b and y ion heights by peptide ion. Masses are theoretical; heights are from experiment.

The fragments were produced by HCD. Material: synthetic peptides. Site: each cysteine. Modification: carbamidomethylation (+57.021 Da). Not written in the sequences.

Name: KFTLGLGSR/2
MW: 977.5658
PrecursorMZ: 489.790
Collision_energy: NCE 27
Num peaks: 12
175.12 3 y1
276.17 21 b2
319.17 9 y3
377.22 5 b3
425.74 1 y8^2
432.26 6 y4
489.28 66 y5
547.32 1 b5
602.36 28 y6
660.41 3 b6
703.41 100 y7
850.48 79 y8

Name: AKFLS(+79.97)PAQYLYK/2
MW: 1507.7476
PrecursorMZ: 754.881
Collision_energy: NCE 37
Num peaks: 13
147.11 68 y1
200.14 99 b2
310.18 95 y2
347.21 71 b3
423.26 31 y3
460.29 12 b4
586.32 49 y4
714.38 37 y5
785.42 26 y6
795.38 6 b7
882.47 100 y7
923.44 7 b8
1086.50 6 b9

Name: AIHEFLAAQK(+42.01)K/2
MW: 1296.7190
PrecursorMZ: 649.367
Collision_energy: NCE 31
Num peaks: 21
147.11 9 y1
185.13 2 b2
317.22 30 y2
322.19 41 b3
445.28 8 y3
451.23 24 b4
516.31 19 y4
557.31 100 y9^2
576.31 2 b10^2
587.35 25 y5
598.30 19 b5
613.85 5 y10^2
700.44 21 y6
711.38 11 b6
782.42 11 b7
847.50 45 y7
853.46 8 b8
976.55 40 y8
981.52 6 b9
1113.61 11 y9
1151.62 2 b10

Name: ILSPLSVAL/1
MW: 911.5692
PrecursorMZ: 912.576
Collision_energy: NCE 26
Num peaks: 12
203.14 2 y2
227.18 2 b2
314.21 6 b3
389.24 3 y4
411.26 15 b4
524.34 21 b5
599.38 100 y6
611.38 21 b6
686.41 32 y7
710.44 55 b7
781.48 34 b8
799.49 2 y8

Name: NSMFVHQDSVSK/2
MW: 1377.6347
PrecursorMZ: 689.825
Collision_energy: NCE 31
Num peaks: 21
147.11 26 y1
202.08 39 b2
234.14 57 y2
333.12 56 b3
400.70 21 y7^2
420.25 21 y4
450.23 6 y8^2
480.19 20 b4
523.77 14 y9^2
535.27 13 y5
589.29 20 y10^2
632.80 30 y11^2
663.33 32 y6
716.32 10 b6
800.39 100 y7
844.38 4 b7
899.46 63 y8
959.40 13 b8
1046.53 53 y9
1145.50 5 b10
1177.57 20 y10

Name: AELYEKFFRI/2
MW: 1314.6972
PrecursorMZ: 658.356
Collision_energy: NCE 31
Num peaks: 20
132.10 1 y1
201.09 88 b2
288.20 9 y2
314.17 55 b3
355.72 5 y5^2
420.24 4 y6^2
435.27 19 y3
477.23 8 b4
501.77 64 y7^2
558.32 100 y8^2
582.34 53 y4
592.81 23 b9^2
606.28 7 b5
622.84 25 y9^2
710.43 62 y5
734.37 1 b6
839.48 79 y6
881.44 6 b7
1002.54 74 y7
1115.62 32 y8

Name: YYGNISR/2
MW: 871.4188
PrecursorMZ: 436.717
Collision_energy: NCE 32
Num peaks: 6
175.12 8 y1
262.15 4 y2
375.24 3 y3
489.28 6 y4
546.30 100 y5
709.36 45 y6

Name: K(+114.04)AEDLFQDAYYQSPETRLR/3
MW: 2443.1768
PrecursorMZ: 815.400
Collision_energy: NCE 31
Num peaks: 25
175.12 5 y1
273.18 3 y4^2
288.20 1 y2
314.18 14 b2
429.74 2 y7^2
443.22 9 b3
493.77 1 y8^2
545.35 3 y4
558.25 5 b4
575.30 3 y9^2
656.84 4 y10^2
671.34 6 b5
692.35 42 y11^2
749.87 12 y12^2
771.45 2 y6
813.90 20 y13^2
818.40 3 b6
858.48 2 y7
887.43 50 y14^2
943.97 36 y15^2
946.46 2 b7
1001.49 45 y16^2
1066.01 100 y17^2
1101.53 55 y18^2
1149.60 1 y9

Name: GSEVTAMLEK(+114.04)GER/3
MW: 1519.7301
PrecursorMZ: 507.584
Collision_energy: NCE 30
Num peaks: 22
145.06 31 b2
175.12 20 y1
274.10 26 b3
302.16 9 y4^2
304.16 5 y2
361.18 60 y3
366.69 7 y5^2
373.17 5 b4
423.23 30 y6^2
474.22 3 b5
488.75 45 y7^2
524.27 29 y8^2
545.26 3 b6
574.79 49 y9^2
603.32 57 y4
624.32 20 y10^2
688.85 6 y11^2
732.36 100 y5
845.45 92 y6
976.49 57 y7
1047.53 32 y8
1148.57 17 y9